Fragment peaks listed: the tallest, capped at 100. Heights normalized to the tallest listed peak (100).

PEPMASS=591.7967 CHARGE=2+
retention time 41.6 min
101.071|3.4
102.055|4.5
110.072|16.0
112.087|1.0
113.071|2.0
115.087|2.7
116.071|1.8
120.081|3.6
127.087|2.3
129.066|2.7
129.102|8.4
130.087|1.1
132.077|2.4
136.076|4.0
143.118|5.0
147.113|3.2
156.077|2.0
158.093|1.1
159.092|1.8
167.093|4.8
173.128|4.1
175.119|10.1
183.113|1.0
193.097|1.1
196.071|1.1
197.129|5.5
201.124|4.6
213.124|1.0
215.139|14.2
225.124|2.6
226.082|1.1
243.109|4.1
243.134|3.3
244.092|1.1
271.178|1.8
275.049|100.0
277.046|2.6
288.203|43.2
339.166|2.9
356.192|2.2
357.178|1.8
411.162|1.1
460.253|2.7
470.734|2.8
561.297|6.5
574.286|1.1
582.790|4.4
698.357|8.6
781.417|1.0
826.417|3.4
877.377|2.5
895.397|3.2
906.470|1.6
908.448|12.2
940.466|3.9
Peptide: EINQHTGDLR
Chance of being right: 99%
Lower-ranked matches: none found
Precursor error: -0.0 ppm | Explained intensity: 45% | Bond coverage: 7 of 9 | From protein: Desmocollin-1 (DSC1, Q08554) | Location: 519-528 | Organism: Homo sapiens | Precursor neutral mass: 1181.579 Da
Ion assignments: 175.119 -> y1 +R; 288.203 -> y2 +L; 460.253 -> y4 +GD; 561.297 -> y5 +T; 698.357 -> y6 +H; 826.417 -> y7 +Q; 940.466 -> y8 +N; 470.734 -> y8(2+); 243.134 -> b2 +EI; 357.178 -> b3 +N; 895.397 -> b8; 158.093 -> y1-17; 271.178 -> y2-17; 225.124 -> b2-18; 339.166 -> b3-18; 877.377 -> b8-18; 102.055 -> a1; 215.139 -> a2; 582.790 -> parent-18(2+); 243.109 -> NQ internal; 356.192 -> INQ internal; 411.162 -> HTGD internal; 101.071 -> Q immonium; 110.072 -> H immonium; 112.087 -> R-17 immonium

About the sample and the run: Sample species: Homo sapiens. Peptides were produced with trypsin as the protease. Mass spectrometer: Q Exactive. Fragmentation method: HCD.